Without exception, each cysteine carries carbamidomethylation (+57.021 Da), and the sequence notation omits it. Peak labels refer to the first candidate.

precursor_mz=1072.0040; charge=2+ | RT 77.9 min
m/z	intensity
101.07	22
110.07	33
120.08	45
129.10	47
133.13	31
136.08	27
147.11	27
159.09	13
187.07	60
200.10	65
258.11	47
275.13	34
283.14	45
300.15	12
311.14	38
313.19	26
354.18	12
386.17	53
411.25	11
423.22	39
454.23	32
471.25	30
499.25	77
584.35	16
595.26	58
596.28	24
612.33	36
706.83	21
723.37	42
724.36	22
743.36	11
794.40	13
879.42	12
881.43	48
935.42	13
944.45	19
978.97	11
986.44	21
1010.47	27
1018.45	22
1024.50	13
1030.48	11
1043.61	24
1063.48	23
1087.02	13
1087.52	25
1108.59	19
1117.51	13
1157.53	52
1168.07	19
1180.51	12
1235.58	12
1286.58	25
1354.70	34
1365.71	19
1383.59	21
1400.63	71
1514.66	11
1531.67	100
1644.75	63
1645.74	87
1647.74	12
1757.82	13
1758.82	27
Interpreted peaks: {"101.07": "Imm-Q", "120.08": "Imm-F", "129.10": "y1-H2O", "147.11": "y1", "187.07": "b2", "200.10": "internal AQ", "258.11": "b3", "313.19": "internal AQL", "386.17": "b4", "423.22": "y3", "471.25": "a5", "499.25": "b5", "595.26": "y5", "612.33": "b6", "723.37": "y6", "743.36": "b7", "794.40": "y7", "879.42": "y15^2+", "881.43": "y8", "978.97": "y17^2+", "986.44": "b9", "1010.47": "y9", "1063.48": "prec-NH3^2+", "1157.53": "y10", "1286.58": "y11", "1383.59": "y12-NH3", "1400.63": "y12", "1514.66": "y13-NH3", "1531.67": "y13", "1644.75": "y14", "1645.74": "y14 isotope", "1757.82": "y15"}
Best candidate: GEAQLLMNEFESAKGDFEK [0.99]
Mods: none | Molecular formula: C93H143N23O33S | Backbone bonds with an ion: 15 of 18 | Protein: Peptidyl-prolyl cis-trans isomerase FKBP5 (FKBP5, Q13451) | Position in protein: 358-376 | Neutral mass: 2141.993 Da | Order not shown by the fragments: G1-E2, G15-D16, F17-E18

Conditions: Sample: Homo sapiens. Protease: trypsin. Fragmentation was done with HCD.